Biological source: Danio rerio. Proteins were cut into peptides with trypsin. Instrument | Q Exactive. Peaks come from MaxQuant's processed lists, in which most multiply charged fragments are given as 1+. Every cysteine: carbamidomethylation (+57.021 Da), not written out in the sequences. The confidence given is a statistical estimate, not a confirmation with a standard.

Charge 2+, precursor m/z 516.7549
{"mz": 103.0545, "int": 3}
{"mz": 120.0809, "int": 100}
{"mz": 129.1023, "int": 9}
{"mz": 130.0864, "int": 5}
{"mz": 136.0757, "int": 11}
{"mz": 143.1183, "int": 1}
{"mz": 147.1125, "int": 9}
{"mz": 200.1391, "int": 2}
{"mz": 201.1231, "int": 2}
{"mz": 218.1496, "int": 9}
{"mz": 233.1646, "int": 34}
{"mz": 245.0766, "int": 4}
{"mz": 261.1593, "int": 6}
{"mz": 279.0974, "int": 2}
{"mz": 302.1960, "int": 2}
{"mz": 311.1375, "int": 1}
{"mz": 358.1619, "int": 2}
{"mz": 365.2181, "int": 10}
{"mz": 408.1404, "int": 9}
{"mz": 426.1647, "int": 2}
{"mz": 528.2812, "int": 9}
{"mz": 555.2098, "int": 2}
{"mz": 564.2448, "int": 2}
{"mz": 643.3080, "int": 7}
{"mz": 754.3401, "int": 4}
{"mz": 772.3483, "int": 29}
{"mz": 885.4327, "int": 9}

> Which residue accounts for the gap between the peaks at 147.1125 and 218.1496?
Observed difference: 71.0371. Matching residue: alanine (A). Residue mass: 71.0371.

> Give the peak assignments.
147.1125 y1+
218.1496 y2+
365.2181 y3+
528.2812 y4+
643.3080 y5+
772.3483 y6+
885.4327 y7+
261.1593 b2+
129.1023 y1-H2O+
130.0864 y1-NH3+
200.1391 y2-H2O+
201.1231 y2-NH3+
754.3401 y6-H2O+
233.1646 a2+
245.0766 internal ED
279.0974 internal DY
311.1375 internal YF
358.1619 internal LED
408.1404 internal EDY
426.1647 internal DYF
555.2098 internal EDYF
120.0809 imm(F)
136.0757 imm(Y)

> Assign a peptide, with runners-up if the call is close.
{"FLEDYFAK": "99%"}

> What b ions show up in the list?
b2.

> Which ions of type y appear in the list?
y1, y2, y3, y4, y5, y6 and y7.

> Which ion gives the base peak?
Identity of m/z 120.0809: imm(F) - the immonium ion of phenylalanine.

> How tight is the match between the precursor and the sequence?
The computed m/z is 516.7555; the error is therefore -1.1 ppm.